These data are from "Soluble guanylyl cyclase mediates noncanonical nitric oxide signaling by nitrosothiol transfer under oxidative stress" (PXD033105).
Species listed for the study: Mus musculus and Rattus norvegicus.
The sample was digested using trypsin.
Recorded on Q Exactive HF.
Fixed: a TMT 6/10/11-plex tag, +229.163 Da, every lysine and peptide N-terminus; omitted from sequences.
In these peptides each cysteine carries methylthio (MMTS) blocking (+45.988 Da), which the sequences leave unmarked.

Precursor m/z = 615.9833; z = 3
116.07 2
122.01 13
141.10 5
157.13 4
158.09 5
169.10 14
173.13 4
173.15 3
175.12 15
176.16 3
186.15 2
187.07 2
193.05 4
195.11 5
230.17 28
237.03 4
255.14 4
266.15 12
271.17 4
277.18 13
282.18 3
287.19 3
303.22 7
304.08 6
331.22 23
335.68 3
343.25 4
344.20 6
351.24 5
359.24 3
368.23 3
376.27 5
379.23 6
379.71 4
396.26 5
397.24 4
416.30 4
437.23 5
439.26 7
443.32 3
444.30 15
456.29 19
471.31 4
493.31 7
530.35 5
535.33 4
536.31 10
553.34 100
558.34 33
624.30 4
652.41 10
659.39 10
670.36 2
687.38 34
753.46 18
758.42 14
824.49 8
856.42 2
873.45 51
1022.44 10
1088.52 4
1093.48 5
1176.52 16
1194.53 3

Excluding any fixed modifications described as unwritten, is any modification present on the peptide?
The answer is no.

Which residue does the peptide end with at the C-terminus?
Residue: arginine (R).

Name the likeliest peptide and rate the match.
1. TLNEADCATVPPAIR (firm)

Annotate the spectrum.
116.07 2 unknown
122.01 13 unknown
141.10 5 internal PA-CO
157.13 4 unknown
158.09 5 y1-NH3
169.10 14 internal PA
173.13 4 unknown
173.15 3 unknown
175.12 15 y1
176.16 3 unknown
186.15 2 unknown
187.07 2 internal AD
193.05 4 unknown
195.11 5 internal PP
230.17 28 intact tag
237.03 4 unknown
255.14 4 unknown
266.15 12 internal PPA
271.17 4 y2-NH3
277.18 13 y5++
282.18 3 internal PAI
287.19 3 unknown
303.22 7 a1
304.08 6 unknown
331.22 23 b1
335.68 3 unknown
343.25 4 unknown
344.20 6 unknown
351.24 5 unknown
359.24 3 y3
368.23 3 y7-H2O++
376.27 5 unknown
379.23 6 internal PPAI
379.71 4 unknown
396.26 5 unknown
397.24 4 unknown
416.30 4 a2
437.23 5 unknown
439.26 7 y4-NH3
443.32 3 unknown
444.30 15 b2
456.29 19 y4
471.31 4 unknown
493.31 7 unknown
530.35 5 a3
535.33 4 unknown
536.31 10 y5-NH3
553.34 100 y5
558.34 33 b3
624.30 4 unknown
652.41 10 y6
659.39 10 a4
670.36 2 b4-NH3
687.38 34 b4
753.46 18 y7
758.42 14 b5
824.49 8 y8
856.42 2 b6-NH3
873.45 51 b6
1022.44 10 b7
1088.52 4 y10
1093.48 5 b8
1176.52 16 b9-H2O
1194.53 3 b9